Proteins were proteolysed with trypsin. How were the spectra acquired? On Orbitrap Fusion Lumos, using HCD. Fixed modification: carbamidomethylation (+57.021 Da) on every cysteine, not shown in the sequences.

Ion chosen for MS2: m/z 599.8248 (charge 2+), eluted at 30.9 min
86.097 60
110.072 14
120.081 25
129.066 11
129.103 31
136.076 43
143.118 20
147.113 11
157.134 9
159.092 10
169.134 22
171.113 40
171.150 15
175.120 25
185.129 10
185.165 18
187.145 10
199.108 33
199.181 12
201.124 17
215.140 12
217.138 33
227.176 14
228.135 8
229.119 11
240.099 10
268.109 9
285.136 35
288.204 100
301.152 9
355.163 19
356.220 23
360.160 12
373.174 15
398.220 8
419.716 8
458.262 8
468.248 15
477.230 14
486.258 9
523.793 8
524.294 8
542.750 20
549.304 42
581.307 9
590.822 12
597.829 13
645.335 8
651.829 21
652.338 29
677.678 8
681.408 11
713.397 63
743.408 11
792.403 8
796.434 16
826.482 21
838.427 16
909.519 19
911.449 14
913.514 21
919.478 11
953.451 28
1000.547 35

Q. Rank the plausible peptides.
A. TPSSINPVDLR
Confidence: 0.99

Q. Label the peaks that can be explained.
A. L/I immonium = 86.097, a2 = 171.113, y1 = 175.120, b2 = 199.108, int SI = 201.124, int IN = 228.135, int DL = 229.119, y2 = 288.204, b4-H2O = 355.163, b4 = 373.174, a5 = 458.262, b5-H2O = 468.248, b5 = 486.258, y10²⁺ = 549.304, parent-H2O²⁺ = 590.822, y6 = 713.397, y7 = 826.482, b9 = 911.449, y8 = 913.514, y9 = 1000.547

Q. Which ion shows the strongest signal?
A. m/z 288.204 corresponds to y2, i.e. the last 2 residues (LR), charge 1+.